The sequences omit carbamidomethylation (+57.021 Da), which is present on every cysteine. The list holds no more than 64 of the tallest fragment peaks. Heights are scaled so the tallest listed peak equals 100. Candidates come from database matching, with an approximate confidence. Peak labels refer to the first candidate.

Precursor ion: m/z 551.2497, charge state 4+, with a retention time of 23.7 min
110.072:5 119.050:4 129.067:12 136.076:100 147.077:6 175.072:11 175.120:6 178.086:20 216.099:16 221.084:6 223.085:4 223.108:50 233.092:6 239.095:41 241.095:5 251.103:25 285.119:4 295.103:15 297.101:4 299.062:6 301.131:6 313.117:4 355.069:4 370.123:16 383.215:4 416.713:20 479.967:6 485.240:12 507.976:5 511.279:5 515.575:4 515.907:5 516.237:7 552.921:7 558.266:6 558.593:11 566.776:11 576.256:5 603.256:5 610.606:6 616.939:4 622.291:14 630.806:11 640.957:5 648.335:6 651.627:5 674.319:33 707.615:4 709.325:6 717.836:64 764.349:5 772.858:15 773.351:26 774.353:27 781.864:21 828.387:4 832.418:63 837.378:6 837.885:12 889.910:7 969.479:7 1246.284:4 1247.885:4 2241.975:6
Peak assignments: 175.120: y(1) | 383.215: y(3) | 511.279: y(4) | 648.335: y(5) | 832.418: y(7) | 416.713: y(7)^2+ | 969.479: y(8) | 485.240: y(8)^2+ | 566.776: y(9)^2+ | 630.806: y(10)^2+ | 674.319: y(11)^2+ | 717.836: y(12)^2+ | 781.864: y(13)^2+ | 622.291: y(16)^3+ | 251.103: b(2) | 558.266: y(9)-NH3^2+ | 709.325: y(12)-NH3^2+ | 772.858: y(13)-H2O^2+ | 773.351: y(13)-NH3^2+ | 837.378: y(14)-NH3^2+ | 233.092: b(2)-H2O | 223.108: a(2) | 147.077: internal SS-CO | 175.072: internal SS | 216.099: internal SQ | 301.131: internal YH | 110.072: immonium H | 136.076: immonium Y
Best hit: YSSSSQQSSQYHPSHQAHR - 0.99
PTMs: none | Chemical formula: C91H132N32O33 | Calculated mass: 2200.9635 Da | Precursor mass error: +2.8 ppm | Intensity explained: 66% | Protein match: Cyclin-dependent kinase 19 (CDK19, Q9BWU1) | Location: 483-501 | Taxon: Homo sapiens | Neutral mass: 2200.970 Da | Order taken from the database: Y1-S2, S4-Q6, P13-S14, A17-H18

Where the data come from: Biological source: Homo sapiens. These are HCD spectra.